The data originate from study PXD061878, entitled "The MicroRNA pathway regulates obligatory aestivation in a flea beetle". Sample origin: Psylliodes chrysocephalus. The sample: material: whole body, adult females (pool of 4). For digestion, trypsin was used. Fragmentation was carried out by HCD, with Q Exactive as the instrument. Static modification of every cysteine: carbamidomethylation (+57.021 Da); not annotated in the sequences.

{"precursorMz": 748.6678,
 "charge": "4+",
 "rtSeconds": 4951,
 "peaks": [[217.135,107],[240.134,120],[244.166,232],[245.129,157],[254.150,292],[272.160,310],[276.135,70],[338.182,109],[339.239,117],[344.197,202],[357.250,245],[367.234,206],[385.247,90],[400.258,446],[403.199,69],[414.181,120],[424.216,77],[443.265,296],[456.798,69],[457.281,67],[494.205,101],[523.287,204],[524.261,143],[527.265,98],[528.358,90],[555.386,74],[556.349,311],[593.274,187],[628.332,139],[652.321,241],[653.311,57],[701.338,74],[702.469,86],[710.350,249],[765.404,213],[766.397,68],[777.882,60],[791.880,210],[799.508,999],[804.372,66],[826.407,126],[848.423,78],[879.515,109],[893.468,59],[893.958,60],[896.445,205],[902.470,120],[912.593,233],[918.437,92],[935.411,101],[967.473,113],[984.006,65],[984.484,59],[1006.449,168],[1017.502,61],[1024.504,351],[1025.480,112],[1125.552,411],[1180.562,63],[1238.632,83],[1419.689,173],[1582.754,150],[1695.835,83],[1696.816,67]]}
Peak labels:
240.134 → internal PAA
244.166 → y2
254.150 → b3-H2O
272.160 → b3
339.239 → y3-H2O
344.197 → internal PFV
357.250 → y3
367.234 → b4-H2O
385.247 → b4
400.258 → y7 2+
403.199 → internal PAAY
443.265 → internal PFVV
456.798 → y8 2+
457.281 → internal LPFV
555.386 → y5
556.349 → internal PFVVL
799.508 → y7
893.468 → b17-H2O 2+
893.958 → b17-NH3 2+
902.470 → b17 2+
912.593 → y8
984.006 → b18 2+
Match: LASLPAAYVSERPFATEYILPFVVLPK (0.90)
Mods: none
Theoretical neutral mass: 2990.6521 Da
Explained intensity: 46%
Bonds covered: 9 of 26
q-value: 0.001